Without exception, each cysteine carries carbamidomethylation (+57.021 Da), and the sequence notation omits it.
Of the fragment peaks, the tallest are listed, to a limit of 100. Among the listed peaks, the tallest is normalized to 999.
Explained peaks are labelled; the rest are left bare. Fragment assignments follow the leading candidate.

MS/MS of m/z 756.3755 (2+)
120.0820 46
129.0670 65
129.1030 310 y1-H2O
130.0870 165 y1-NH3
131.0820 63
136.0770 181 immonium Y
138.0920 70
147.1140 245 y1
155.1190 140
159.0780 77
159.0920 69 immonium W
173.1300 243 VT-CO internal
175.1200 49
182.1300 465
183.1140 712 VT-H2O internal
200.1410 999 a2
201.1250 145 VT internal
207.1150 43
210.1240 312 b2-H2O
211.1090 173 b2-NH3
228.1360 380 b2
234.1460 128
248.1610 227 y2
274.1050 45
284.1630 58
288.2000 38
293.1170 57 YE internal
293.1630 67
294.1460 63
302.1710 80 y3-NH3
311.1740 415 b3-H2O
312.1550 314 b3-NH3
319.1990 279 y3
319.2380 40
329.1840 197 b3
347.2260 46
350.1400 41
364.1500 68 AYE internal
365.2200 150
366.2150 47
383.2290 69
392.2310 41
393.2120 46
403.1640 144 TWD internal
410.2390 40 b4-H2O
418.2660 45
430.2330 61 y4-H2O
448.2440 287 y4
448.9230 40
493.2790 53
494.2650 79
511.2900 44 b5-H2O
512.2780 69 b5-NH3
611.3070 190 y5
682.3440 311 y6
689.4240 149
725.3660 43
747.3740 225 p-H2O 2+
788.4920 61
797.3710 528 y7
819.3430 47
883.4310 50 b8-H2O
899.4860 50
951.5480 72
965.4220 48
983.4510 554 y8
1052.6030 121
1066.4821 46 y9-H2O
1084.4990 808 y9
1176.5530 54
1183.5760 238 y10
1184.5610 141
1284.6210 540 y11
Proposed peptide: QVTVTWDAYEATK
How sure: 0.99
PTMs: none | Theoretical neutral mass: 1510.7304 Da | Precursor mass error: +4.0 ppm | Matched intensity: 77% | Backbone bonds with an ion: 11 of 12 | Order not shown by the fragments: Q1-V2

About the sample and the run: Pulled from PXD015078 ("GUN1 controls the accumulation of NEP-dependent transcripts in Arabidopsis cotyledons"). The specimen is from Arabidopsis thaliana. Recorded for this sample: strain: Col-0; genotype: wild type; material: seedlings (cotyledons); treatment: lincomycin; time: 6 days after sowing; extract: soluble protein fraction. The digestion used trypsin. Spectra from Q Exactive.